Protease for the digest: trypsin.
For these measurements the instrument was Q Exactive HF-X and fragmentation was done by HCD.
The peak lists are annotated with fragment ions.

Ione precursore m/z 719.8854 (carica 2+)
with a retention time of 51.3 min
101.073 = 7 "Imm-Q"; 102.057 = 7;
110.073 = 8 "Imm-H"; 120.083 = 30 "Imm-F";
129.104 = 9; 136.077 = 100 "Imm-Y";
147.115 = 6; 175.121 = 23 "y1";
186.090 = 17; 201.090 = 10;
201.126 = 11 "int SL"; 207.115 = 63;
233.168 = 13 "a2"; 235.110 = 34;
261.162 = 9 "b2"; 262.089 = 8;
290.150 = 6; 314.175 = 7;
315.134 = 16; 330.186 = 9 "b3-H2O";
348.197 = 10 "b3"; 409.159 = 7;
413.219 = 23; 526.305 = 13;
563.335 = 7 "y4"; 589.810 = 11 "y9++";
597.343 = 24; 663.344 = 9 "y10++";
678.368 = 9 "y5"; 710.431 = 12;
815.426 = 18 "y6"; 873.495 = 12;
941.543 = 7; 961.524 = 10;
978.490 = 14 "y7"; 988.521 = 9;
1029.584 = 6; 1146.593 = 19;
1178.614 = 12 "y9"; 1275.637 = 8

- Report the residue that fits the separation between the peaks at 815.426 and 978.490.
  For a gap of 163.064, the match is tyrosine (Y), with residue mass 163.063.

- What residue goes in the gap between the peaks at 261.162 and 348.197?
  gap=87.035; residue=serine (S); residue mass=87.032

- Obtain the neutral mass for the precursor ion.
  That works out to 1437.756 Da: (m/z − 1.00728) × 2.

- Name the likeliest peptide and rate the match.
  1. IFSLYHDQFLR	0.99
Probable second peptide in the scan: YAGQEVSFEGTDYLALHEK, charge 3, m/z 719.69; its peaks: y1 147.115, b2 235.110, y3 413.219, y4 526.305, y5 597.343, y6 710.431, y7 873.495, y8 988.521, y10 1146.593, y11 1275.637